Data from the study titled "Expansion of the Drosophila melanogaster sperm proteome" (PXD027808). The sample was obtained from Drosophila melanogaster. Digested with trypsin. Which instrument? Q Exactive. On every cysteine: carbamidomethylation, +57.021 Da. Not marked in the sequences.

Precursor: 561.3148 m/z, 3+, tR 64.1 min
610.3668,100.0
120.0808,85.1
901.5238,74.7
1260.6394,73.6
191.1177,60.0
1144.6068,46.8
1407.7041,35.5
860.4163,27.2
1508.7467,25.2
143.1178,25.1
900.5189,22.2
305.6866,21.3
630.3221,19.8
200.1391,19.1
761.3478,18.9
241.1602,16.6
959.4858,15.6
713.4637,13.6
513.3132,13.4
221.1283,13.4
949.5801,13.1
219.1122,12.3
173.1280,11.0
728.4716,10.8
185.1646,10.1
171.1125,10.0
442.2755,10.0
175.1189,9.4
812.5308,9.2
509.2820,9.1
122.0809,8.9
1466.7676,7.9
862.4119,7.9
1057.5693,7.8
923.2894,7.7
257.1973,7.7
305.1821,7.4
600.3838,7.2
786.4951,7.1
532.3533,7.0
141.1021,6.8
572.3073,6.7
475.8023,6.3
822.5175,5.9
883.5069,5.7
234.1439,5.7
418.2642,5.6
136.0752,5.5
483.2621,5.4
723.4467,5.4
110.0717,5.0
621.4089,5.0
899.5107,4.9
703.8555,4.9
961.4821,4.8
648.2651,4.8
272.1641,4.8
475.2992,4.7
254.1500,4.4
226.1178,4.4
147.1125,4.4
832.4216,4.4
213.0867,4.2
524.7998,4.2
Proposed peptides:
#1 AM(ox)DKADIVVIPAGLPR [secure]
PTMs: oxidation on M2
Elemental formula: C74H128N20O22S
Theoretical neutral mass: 1680.9233 Da
Explained intensity: 23%
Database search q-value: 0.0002
Protein match: Malate dehydrogenase (Mdh2b, Q8T412)
Protein's organism: Drosophila melanogaster
Precursor neutral mass: 1680.923 Da
Order not shown by the fragments: A1-D6, G13-P15
Marked peaks: 175.1189 = y1 | 226.1178 = internal PAG | 305.6866 = y6++ | 442.2755 = y4 | 513.3132 = y5 | 610.3668 = y6 | 648.2651 = b6 | 723.4467 = y7 | 761.3478 = b7 | 822.5175 = y8 | 832.4216 = a8 | 860.4163 = b8 | 959.4858 = b9